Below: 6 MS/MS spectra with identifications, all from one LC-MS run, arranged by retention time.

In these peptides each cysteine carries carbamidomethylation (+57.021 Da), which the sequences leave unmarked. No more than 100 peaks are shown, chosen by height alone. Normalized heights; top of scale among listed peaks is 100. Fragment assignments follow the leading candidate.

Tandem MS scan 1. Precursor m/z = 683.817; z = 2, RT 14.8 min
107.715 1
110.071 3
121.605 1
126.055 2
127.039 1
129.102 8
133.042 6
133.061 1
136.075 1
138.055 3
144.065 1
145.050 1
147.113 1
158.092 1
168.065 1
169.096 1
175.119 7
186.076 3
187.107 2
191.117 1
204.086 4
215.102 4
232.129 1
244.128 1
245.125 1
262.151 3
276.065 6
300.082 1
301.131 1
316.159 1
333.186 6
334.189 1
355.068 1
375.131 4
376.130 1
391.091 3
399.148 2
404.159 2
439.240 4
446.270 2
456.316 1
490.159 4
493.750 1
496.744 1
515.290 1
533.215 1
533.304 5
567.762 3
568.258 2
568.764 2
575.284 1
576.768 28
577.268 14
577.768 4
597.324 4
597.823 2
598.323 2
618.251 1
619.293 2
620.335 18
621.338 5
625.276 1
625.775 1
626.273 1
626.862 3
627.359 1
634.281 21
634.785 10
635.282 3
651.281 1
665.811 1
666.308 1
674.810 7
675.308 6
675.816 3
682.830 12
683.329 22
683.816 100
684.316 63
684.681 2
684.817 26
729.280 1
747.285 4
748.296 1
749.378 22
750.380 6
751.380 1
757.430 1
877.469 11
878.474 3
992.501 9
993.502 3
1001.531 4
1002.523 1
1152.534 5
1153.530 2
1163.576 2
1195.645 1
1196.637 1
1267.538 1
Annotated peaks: 175.119 y1, 262.151 y2, 333.186 y3, 446.270 y4, 533.304 y5, 620.335 y6, 749.378 y7, 877.469 y8, 439.240 y8^2, 992.501 y9, 496.744 y9^2, 1152.534 y10, 576.768 y10^2, 1267.538 y11, 634.281 y11^2, 215.102 b2, 375.131 b3, 490.159 b4, 618.251 b5, 747.285 b6, 158.092 y1-NH3, 245.125 y2-NH3, 316.159 y3-NH3, 515.290 y5-H2O, 567.762 y10-H2O^2, 625.276 y11-H2O^2, 625.775 y11-NH3^2, 729.280 b6-H2O, 187.107 a2, 674.810 precursor-H2O^2, 683.816 precursor^2, 244.128 DK internal, 276.065 DC internal, 391.091 DCD internal, 404.159 CDK internal, 133.042 C(cam) immonium, 334.189 y3 M+1, 577.268 y10^2 M+1, 577.768 y10^2 M+2, 621.338 y6 M+1, 626.273 y11-NH3^2 M+1, 634.785 y11^2 M+1, 635.282 y11^2 M+2, 675.308 precursor-H2O^2 M+1, 675.816 precursor-H2O^2 M+2, 684.316 precursor^2 M+1, 684.817 precursor^2 M+2, 750.380 y7 M+1, 751.380 y7 M+2, 878.474 y8 M+1, 993.502 y9 M+1, 1153.530 y10 M+1
Candidate peptides:
1. VDCDKESSIASR: 0.99
Molecular formula: C53H91N17O23S
Monoisotopic mass: 1365.6194 Da
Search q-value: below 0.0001
Precursor neutral mass: 1365.619 Da
Stretches of unproven order: none

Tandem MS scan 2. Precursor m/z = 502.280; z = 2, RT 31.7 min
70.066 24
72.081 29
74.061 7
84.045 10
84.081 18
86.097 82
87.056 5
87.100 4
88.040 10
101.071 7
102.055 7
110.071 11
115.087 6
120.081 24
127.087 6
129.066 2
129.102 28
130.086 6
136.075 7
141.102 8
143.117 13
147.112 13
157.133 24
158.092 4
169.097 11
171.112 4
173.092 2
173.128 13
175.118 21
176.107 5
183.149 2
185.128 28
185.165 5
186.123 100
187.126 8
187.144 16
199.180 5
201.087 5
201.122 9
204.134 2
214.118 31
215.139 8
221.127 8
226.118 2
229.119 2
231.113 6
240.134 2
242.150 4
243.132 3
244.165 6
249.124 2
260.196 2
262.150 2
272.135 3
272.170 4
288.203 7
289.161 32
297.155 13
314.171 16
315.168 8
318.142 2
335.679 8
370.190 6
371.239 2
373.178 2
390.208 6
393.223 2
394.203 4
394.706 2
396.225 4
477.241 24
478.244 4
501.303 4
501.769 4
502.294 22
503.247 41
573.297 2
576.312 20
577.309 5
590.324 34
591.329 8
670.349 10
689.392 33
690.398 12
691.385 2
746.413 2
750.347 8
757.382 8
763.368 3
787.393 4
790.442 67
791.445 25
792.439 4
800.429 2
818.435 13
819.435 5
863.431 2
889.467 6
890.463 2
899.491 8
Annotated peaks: 175.118 y1, 262.150 y2, 390.208 y3, 590.324 y5, 689.392 y6, 790.442 y7, 214.118 b2, 315.168 b3, 158.092 y1-NH3, 373.178 y3-NH3, 573.297 y5-NH3, 297.155 b3-H2O, 396.225 b4-H2O, 87.056 a1, 186.123 a2, 173.128 VT-CO internal, 201.122 VT internal, 242.150 LQ internal, 72.081 V immonium, 74.061 T immonium, 84.045 Q-NH3 immonium, 86.097 L/I immonium, 101.071 Q immonium, 87.100 L/I immonium M+1, 187.126 a2 M+1, 591.329 y5 M+1, 690.398 y6 M+1, 791.445 y7 M+1
Candidate peptides:
1. NVTVSLQSR: 0.98
Molecular formula: C41H74N14O15
Monoisotopic mass: 1002.5458 Da
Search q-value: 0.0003
Protein: 26S proteasome non-ATPase regulatory subunit 1 (100114985, A0A7M7LUF2)
Precursor neutral mass: 1002.545 Da
Stretches of unproven order: N1-V2, S5-L6

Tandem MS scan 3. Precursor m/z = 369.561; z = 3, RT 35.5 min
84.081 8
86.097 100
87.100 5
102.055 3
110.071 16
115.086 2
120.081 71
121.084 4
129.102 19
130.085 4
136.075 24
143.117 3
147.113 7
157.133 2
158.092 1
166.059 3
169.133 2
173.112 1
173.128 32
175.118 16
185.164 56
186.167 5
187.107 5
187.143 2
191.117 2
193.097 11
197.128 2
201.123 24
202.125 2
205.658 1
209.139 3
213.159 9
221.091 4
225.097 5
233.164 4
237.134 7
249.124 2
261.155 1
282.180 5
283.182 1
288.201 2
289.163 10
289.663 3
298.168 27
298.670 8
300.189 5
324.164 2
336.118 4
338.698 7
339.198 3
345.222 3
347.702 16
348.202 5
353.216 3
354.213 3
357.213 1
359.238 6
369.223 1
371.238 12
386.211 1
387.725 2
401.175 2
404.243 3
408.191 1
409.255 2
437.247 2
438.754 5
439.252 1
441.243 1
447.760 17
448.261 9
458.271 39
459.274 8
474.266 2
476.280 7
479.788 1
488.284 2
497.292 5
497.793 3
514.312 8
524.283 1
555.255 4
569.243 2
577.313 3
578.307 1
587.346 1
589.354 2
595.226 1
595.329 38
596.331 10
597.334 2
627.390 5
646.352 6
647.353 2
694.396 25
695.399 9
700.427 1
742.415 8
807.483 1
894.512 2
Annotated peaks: 175.118 y1, 371.238 y3, 458.271 y4, 595.329 y5, 298.168 y5^2, 694.396 y6, 347.702 y6^2, 807.483 y7, 404.243 y7^2, 894.512 y8, 447.760 y8^2, 497.292 y9^2, 213.159 b2, 300.189 b3, 158.092 y1-NH3, 354.213 y3-NH3, 441.243 y4-NH3, 577.313 y5-H2O, 578.307 y5-NH3, 289.163 y5-H2O^2, 338.698 y6-H2O^2, 438.754 y8-H2O^2, 488.284 y9-H2O^2, 282.180 b3-H2O, 185.164 a2, 169.133 PV-CO internal, 173.128 SI-CO internal, 187.107 VS internal, 197.128 PV internal, 201.123 SI internal, 209.139 VH-CO internal, 225.097 HS internal, 237.134 VH internal, 324.164 VHS internal, 437.247 SIVH internal, 86.097 L/I immonium, 110.071 H immonium, 87.100 L/I immonium M+1, 186.167 a2 M+1, 202.125 SI internal M+1, 283.182 b3-H2O M+1, 289.663 y5-H2O^2 M+1, 298.670 y5^2 M+1, 339.198 y6-H2O^2 M+1, 348.202 y6^2 M+1, 439.252 y8-H2O^2 M+1, 448.261 y8^2 M+1, 459.274 y4 M+1, 497.793 y9^2 M+1, 596.331 y5 M+1, 597.334 y5 M+2, 695.399 y6 M+1
Candidate peptides:
1. LVSIVHSPVR: 0.99
Molecular formula: C50H87N15O13
Monoisotopic mass: 1105.6608 Da
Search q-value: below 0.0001
Precursor neutral mass: 1105.661 Da
Stretches of unproven order: P8-V9

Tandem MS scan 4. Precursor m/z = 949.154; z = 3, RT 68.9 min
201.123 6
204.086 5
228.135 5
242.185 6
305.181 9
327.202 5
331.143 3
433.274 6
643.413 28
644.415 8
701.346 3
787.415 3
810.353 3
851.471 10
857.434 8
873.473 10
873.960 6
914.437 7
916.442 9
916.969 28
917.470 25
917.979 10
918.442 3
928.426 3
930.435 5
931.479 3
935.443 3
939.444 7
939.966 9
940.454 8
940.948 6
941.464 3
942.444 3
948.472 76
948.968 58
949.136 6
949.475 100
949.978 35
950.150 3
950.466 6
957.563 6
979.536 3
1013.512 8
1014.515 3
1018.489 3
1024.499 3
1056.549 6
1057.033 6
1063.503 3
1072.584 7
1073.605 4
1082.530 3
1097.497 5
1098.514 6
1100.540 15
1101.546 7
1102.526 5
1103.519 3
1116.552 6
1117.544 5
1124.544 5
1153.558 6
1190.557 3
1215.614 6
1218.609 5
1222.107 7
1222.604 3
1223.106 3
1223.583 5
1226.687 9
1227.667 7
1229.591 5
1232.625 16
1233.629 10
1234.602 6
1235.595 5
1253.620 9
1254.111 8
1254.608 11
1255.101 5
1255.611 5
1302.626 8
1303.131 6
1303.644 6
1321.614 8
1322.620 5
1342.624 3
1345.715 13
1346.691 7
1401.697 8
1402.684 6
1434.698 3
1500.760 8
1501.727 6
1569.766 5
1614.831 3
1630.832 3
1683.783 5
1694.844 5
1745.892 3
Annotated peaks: 305.181 y3, 433.274 y4, 643.413 y6, 957.563 y9, 1072.584 y10, 1232.625 y11, 1345.715 y12, 1745.892 y16, 873.473 y16^2, 916.969 y17^2, 1302.626 y24^2, 242.185 b2, 914.437 b8, 1013.512 b9, 1100.540 b10, 1401.697 b13, 701.346 b13^2, 1500.760 b14, 1215.614 y11-NH3, 787.415 y14-H2O^2, 1630.832 y15-H2O, 1082.530 b10-H2O, 644.415 y6 M+1, 917.470 y17^2 M+1, 917.979 y17^2 M+2, 1014.515 b9 M+1, 1101.546 b10 M+1, 1233.629 y11 M+1, 1303.131 y24^2 M+1, 1303.644 y24^2 M+2
Candidate peptides:
1. LKGIEEEDVSPGFVLCDSNIPIKTGK: 0.90
Molecular formula: C125H205N31O42S
Monoisotopic mass: 2844.4579 Da
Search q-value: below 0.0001
Precursor neutral mass: 2844.440 Da
Stretches of unproven order: L1-K2, G3-D8, P11-F13, S18-I20, P21-I22, T24-K26

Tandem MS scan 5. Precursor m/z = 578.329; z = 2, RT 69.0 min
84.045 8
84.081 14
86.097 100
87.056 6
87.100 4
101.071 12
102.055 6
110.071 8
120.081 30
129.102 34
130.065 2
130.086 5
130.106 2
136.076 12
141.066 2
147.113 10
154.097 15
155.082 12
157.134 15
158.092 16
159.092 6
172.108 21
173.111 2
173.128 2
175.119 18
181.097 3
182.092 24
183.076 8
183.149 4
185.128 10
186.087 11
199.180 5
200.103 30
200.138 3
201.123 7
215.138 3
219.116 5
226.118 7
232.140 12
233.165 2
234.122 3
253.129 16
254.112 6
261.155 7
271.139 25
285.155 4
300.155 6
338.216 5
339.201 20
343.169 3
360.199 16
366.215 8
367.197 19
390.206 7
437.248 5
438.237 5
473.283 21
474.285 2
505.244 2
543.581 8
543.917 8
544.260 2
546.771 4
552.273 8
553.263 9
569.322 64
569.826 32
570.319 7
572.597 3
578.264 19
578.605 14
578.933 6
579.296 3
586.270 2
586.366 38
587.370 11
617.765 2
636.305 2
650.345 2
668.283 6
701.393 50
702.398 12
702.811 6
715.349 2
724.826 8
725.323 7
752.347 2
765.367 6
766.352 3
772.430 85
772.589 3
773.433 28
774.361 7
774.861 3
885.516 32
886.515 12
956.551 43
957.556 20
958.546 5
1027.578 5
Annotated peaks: 175.119 y1, 232.140 y2, 360.199 y3, 473.283 y4, 586.366 y5, 701.393 y6, 772.430 y7, 885.516 y8, 956.551 y9, 200.103 b2, 271.139 b3, 158.092 y1-NH3, 343.169 y3-NH3, 182.092 b2-H2O, 183.076 b2-NH3, 253.129 b3-H2O, 254.112 b3-NH3, 366.215 b4-H2O, 367.197 b4-NH3, 437.248 b5-H2O, 438.237 b5-NH3, 552.273 b6-H2O, 553.263 b6-NH3, 101.071 a1, 172.108 a2, 569.322 precursor-H2O^2, 157.134 AL-CO internal, 185.128 AL internal, 186.087 QG internal, 300.155 LAD internal, 84.045 Q-NH3 immonium, 86.097 L/I immonium, 87.100 L/I immonium M+1, 173.111 a2 M+1, 474.285 y4 M+1, 569.826 precursor-H2O^2 M+1, 587.370 y5 M+1, 702.398 y6 M+1, 773.433 y7 M+1, 886.515 y8 M+1, 957.556 y9 M+1
Candidate peptides:
1. QAALADLLQGR: 0.99
Molecular formula: C49H86N16O16
Monoisotopic mass: 1154.6408 Da
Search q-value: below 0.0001
Precursor neutral mass: 1154.643 Da
Stretches of unproven order: Q1-A2

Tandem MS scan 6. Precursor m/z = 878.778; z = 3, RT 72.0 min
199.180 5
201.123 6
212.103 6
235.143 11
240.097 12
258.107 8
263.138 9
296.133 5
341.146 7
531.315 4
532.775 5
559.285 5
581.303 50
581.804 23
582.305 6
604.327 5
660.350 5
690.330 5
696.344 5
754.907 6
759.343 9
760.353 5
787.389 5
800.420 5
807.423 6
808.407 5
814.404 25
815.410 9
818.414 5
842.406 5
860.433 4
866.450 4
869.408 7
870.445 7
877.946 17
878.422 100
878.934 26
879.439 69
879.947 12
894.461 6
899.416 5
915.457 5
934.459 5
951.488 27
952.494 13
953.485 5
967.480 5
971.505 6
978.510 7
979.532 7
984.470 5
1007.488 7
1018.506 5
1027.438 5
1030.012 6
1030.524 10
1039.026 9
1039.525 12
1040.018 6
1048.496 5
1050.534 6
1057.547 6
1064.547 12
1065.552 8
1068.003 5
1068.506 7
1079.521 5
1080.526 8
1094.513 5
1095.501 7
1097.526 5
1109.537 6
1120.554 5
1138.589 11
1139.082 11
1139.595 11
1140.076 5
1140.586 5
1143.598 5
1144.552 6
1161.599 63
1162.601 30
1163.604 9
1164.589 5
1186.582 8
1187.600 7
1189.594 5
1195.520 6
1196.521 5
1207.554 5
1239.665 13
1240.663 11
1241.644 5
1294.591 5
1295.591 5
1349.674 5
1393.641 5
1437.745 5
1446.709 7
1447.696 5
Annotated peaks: 967.480 y8, 1064.547 y9, 532.775 y9^2, 1161.599 y10, 581.303 y10^2, 1138.589 y20^2, 258.107 b2, 1030.524 b9, 1143.598 y10-H2O, 1144.552 y10-NH3, 240.097 b2-H2O, 341.146 b3-H2O, 899.416 b8-H2O, 559.285 PAYNI internal, 581.804 y10^2 M+1, 582.305 y10^2 M+2, 1065.552 y9 M+1, 1139.082 y20^2 M+1, 1162.601 y10 M+1, 1163.604 y10 M+2
Candidate peptides:
1. EQTPAYNILDQSLPPGEEVQHLR: 0.90
Molecular formula: C115H180N32O39
Monoisotopic mass: 2633.3085 Da
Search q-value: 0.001
Precursor neutral mass: 2633.312 Da
Stretches of unproven order: E1-Q2, P4-L9, D10-L13, G16-R23

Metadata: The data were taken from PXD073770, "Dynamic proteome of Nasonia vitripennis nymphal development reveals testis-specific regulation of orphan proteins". Sampled organism(s): Nasonia vitripennis. Proteins were digested with trypsin. The peptides were measured on Q Exactive HF.